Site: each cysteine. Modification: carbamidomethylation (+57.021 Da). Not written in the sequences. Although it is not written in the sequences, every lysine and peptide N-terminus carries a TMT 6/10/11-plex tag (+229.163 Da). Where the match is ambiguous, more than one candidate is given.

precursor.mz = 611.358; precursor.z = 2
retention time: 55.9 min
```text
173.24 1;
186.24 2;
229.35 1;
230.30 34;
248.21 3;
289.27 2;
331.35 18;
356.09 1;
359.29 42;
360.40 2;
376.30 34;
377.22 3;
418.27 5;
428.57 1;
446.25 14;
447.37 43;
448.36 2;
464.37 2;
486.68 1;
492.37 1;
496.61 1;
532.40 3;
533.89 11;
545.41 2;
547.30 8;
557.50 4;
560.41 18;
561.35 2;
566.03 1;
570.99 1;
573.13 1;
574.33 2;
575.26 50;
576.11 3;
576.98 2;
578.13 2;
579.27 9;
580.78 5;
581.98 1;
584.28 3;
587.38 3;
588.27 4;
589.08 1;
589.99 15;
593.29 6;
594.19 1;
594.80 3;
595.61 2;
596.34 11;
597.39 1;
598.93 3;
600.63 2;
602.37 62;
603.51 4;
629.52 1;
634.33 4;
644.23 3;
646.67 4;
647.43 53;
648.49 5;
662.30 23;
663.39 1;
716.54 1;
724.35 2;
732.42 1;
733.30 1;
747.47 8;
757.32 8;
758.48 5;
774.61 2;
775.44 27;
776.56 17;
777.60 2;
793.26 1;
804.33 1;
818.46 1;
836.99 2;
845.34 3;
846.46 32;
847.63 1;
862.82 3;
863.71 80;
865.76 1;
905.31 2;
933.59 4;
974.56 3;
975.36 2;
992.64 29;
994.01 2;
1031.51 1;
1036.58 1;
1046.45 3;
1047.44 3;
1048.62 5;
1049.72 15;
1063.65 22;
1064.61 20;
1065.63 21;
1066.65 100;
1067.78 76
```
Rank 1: ESESLAK (0.99)
Formula: C47[13C]8H94N10[15N]2O18 | Share of listed intensity explained: 52%
Fragment annotation:
y1 376.30
y2 447.37
y3 560.41
y4 647.43
y6 863.71
b1 359.29
b2 446.25
b3 575.26
b4 662.30
b5 775.44
b6 846.46
b4-H2O 644.23
b5-H2O 757.32
a1 331.35
a2 418.27
a3 547.30
a4 634.33
a5 747.47
precursor-H2O²⁺ 602.37
b1 isotope 360.40
y1 isotope 377.22
y2 isotope 448.36
y3 isotope 561.35
b3 isotope 576.11
y4 isotope 648.49
b4 isotope 663.39
b6 isotope 847.63

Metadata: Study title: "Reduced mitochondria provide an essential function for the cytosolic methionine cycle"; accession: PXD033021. The sample was taken from Paratrimastix pyriformis. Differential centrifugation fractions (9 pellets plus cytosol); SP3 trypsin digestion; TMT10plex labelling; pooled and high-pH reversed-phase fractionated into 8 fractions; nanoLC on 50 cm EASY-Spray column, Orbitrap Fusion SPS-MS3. Sample conditions: material: cells; tmt channels: differential centrifugation subcellular fractions (LOPIT). The digesting enzyme was trypsin. These are CID spectra acquired on Orbitrap Fusion. Fragment m/z values are accurate only to about 0.5.